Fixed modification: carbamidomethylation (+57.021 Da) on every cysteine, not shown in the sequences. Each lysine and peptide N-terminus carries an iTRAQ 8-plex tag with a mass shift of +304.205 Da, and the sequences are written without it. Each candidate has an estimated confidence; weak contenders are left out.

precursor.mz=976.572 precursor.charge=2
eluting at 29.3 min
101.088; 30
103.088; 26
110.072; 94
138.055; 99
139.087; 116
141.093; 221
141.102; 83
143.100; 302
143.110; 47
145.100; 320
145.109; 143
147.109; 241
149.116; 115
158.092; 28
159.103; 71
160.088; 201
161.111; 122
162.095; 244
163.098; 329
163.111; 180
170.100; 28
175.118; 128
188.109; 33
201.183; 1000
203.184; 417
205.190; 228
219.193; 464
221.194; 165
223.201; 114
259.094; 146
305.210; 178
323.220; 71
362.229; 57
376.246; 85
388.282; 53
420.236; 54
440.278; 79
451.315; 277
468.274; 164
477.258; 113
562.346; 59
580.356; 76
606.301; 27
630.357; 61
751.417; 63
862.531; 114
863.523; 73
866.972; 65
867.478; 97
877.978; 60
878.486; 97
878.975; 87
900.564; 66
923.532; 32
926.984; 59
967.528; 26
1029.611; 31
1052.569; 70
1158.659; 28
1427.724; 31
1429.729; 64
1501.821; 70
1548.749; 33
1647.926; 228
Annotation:
451.32 y1
580.36 y2
923.53 y5
1052.57 y6
468.27 b1
900.56 b2
1029.61 b3
1158.66 b4
630.36 b5(2+)
1501.82 b7
751.42 b7(2+)
562.35 y2-H2O
440.28 a1
305.21 cleaved tag
Likeliest peptide: YKEETIEK, 90%
Elemental formula: C67[13C]21H146N19[15N]3O26 | Monoisotopic mass: 1951.1394 Da | Share of listed intensity explained: 15% | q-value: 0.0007 | Source protein: Large ribosomal subunit protein uL24 (RPL26, P61254) | Position in protein: 135-142 | Precursor neutral mass: 1951.129 Da

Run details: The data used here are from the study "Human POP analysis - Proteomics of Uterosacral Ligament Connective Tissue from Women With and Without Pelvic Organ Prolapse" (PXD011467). Sample species: Homo sapiens. The sample: material: uterosacral ligament connective tissue. enzyme=trypsin. The measurements were made on Q Exactive.